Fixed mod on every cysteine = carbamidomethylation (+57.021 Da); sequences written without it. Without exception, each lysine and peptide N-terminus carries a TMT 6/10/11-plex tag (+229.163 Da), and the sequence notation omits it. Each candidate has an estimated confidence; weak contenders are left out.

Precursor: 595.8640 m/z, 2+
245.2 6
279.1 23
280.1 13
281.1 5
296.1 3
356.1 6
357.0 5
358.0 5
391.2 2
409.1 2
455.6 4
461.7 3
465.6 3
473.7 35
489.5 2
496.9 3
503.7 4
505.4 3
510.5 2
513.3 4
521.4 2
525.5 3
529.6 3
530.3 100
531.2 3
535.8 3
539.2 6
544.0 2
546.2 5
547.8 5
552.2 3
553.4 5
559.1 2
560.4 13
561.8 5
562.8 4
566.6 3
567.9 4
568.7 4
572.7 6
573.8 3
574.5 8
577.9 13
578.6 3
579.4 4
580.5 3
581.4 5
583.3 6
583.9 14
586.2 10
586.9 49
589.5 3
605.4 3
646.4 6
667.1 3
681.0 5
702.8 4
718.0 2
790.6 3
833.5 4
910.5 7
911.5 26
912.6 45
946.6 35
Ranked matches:
  LDFLDILL (90%)
Mods: only the fixed ones; Molecular formula: C55[13C]4H96N9[15N]O15; Monoisotopic mass: 1189.7161 Da; Error: -2.2 ppm; Observed mass: 1189.713 Da; Order not shown by the fragments: L1-F3, L4-D5
Marked peaks:
* 245.2 = y2+
* 586.2 = y5+
* 605.4 = b3+
* 833.5 = b5+
* 946.6 = b6+
* 586.9 = precursor-H2O++

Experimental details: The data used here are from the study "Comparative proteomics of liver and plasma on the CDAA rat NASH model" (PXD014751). The sample material stems from Rattus norvegicus. Sample details: strain: Han Wistar (RjHan:WI); time: 12 weeks on diet; diet: CDAA and CSAA animals mixed in one TMT plex. Digestion enzyme: trypsin. Which instrument and fragmentation? Orbitrap Fusion Lumos and CID. Fragment tolerance: 0.5 m/z.